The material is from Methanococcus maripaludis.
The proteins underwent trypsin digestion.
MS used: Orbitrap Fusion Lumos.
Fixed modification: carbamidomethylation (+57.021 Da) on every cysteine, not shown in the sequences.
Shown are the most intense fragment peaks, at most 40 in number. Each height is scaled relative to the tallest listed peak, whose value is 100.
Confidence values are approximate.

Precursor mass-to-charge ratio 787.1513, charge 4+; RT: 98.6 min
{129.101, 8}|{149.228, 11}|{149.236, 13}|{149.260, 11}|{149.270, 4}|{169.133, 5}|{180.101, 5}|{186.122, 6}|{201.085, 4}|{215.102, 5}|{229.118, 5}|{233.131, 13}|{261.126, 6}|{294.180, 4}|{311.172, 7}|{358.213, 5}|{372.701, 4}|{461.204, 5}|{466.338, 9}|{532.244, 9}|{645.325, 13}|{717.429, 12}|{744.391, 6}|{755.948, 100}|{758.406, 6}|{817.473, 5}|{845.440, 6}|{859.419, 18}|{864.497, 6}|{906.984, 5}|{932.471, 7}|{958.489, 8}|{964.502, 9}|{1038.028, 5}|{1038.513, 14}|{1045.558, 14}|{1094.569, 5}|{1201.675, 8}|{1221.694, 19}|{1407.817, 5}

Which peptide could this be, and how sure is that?
M[Oxidation]IAEALVDVLM[Oxidation]DGDAYGKPFLFPNVIFK - confident

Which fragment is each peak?
294.180 y2 | 717.429 y6 | 864.497 y7 | 1221.694 y10 | 906.984 y16++ | 964.502 y17++ | 1038.028 y18++ | 1094.569 y19++ | 261.126 b2 | 461.204 b4 | 532.244 b5 | 645.325 b6 | 744.391 b7 | 859.419 b8 | 958.489 b9 | 129.101 y1-H2O | 233.131 a2 | 311.172 PNV internal | 358.213 PFL internal